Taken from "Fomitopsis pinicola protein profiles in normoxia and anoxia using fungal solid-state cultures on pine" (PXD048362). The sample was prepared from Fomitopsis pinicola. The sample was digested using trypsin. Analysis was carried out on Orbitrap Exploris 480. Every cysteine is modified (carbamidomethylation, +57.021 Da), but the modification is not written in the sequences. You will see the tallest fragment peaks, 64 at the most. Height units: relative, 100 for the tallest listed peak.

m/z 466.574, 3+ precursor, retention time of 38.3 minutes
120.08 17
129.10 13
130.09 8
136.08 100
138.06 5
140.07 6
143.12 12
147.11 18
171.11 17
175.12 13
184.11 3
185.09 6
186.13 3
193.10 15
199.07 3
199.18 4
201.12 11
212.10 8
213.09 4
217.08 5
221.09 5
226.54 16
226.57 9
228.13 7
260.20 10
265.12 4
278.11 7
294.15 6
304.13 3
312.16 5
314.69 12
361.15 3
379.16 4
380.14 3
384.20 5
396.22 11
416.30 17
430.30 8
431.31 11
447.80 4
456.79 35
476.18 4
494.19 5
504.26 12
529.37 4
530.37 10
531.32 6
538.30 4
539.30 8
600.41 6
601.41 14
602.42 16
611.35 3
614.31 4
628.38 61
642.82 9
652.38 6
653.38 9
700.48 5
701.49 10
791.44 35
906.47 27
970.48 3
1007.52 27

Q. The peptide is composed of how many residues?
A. 12 residues long.

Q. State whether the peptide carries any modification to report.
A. No modifications to list.

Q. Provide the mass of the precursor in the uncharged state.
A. First m/z − 1.00728, then × 3: 1396.700 Da.

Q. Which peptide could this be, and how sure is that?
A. LGGYTDYPDKLR
ID confidence: firm

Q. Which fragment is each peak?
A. 136.08 (imm. Y), 143.12 (a(2)), 171.11 (b(2)), 175.12 (y(1)), 185.09 (internal PD-CO), 193.10 (internal GY-CO), 199.07 (internal TD-H2O), 213.09 (internal PD), 217.08 (internal TD), 221.09 (internal GY), 228.13 (b(3)), 265.12 (internal YT), 278.11 (internal GGY), 314.69 (y(5)^2), 379.16 (internal GGYT), 380.14 (internal YTD), 396.22 (y(6)^2), 416.30 (y(3)), 504.26 (y(8)^2), 531.32 (y(4)), 611.35 (y(5)-NH3), 614.31 (y(10)^2), 628.38 (y(5)), 642.82 (y(11)^2), 791.44 (y(6)), 906.47 (y(7)), 1007.52 (y(8))